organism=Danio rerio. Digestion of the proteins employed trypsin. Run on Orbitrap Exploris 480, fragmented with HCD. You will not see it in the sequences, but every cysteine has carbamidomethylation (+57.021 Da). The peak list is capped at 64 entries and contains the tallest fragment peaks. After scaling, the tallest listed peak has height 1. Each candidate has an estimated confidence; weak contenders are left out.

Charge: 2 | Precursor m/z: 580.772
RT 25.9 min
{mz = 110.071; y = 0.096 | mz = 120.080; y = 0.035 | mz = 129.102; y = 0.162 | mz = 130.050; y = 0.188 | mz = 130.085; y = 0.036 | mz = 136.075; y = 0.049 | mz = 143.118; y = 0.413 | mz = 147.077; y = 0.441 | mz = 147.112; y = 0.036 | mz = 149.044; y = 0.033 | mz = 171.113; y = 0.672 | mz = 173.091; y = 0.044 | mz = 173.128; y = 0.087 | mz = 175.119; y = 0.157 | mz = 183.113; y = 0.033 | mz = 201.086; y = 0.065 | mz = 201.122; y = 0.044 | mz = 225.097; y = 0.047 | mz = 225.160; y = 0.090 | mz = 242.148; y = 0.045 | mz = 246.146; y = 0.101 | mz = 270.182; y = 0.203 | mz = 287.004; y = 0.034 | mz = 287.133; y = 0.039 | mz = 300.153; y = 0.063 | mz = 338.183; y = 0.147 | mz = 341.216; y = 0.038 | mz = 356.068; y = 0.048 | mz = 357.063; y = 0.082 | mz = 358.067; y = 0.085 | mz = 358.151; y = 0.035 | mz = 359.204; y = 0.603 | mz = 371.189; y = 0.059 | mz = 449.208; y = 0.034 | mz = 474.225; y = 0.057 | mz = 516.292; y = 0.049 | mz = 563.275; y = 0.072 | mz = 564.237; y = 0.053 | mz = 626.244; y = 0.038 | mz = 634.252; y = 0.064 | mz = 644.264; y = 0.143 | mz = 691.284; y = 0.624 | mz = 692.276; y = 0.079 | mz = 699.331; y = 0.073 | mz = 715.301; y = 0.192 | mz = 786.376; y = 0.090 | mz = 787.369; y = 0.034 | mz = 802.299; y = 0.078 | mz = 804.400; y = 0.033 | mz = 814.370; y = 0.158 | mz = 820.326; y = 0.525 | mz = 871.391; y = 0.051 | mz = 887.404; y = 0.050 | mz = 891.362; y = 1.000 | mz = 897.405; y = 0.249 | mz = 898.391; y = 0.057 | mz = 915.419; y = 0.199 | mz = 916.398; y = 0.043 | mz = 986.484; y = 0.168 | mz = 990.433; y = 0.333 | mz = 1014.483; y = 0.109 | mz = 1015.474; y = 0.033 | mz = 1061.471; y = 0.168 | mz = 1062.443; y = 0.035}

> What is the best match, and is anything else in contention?
VAVAEGCDPSR - 99%

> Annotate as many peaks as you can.
  175.12 y1
  359.20 y3
  691.28 y6
  820.33 y7
  891.36 y8
  990.43 y9
  1061.47 y10
  171.11 b2
  270.18 b3
  341.22 b4
  143.12 a2
  173.09 int(AE-CO)
  201.09 int(AE)
  242.15 int(AVA)

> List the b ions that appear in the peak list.
b2, b3 and b4.